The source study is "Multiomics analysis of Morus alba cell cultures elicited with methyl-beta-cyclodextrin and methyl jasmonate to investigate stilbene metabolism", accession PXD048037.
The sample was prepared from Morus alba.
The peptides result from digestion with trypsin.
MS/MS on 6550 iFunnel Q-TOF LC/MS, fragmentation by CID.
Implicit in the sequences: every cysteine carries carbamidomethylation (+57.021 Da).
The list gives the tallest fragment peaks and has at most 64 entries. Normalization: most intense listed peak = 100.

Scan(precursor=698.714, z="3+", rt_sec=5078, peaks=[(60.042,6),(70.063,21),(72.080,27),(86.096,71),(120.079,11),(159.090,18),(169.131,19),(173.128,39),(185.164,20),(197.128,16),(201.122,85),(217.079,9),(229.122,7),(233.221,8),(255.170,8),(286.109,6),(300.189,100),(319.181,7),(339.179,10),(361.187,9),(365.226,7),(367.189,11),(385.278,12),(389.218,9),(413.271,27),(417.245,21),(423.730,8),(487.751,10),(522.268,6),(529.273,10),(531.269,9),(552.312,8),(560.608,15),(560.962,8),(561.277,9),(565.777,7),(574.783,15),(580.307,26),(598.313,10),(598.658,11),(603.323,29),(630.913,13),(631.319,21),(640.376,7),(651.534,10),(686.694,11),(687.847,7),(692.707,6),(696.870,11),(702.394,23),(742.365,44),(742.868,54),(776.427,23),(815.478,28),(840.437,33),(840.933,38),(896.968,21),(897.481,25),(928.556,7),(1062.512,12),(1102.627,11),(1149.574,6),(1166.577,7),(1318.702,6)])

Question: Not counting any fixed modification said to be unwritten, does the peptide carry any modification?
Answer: None.

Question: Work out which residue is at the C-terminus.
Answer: Arginine, symbol R.

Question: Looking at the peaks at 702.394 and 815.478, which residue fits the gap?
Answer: Observed difference: 113.084. Matching residue: leucine or isoleucine (L/I). Residue mass: 113.084.

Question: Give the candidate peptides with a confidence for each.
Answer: HTVEIPVSESSILVWEIR [very strong, 99%]

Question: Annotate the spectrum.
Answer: imm L/I 86.096; y4 603.323; y6 815.478; imm V 72.080; b5 580.307; y5 702.394; b7 776.427; y3 417.245; imm P 70.063; b12-H2O²⁺ 631.319; imm W 159.090; b11-H2O²⁺ 574.783; y9 1102.627; b13²⁺ 696.870; b6²⁺ 339.179; b9-H2O²⁺ 487.751; b10-H2O²⁺ 531.269; a5 552.312; b11 1166.577; y7 928.556; y11 1318.702; precursor-H2O³⁺ 692.707

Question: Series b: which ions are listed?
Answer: b5, b6, b7, b11 and b13.

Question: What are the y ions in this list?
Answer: y3, y4, y5, y6, y7, y9 and y11.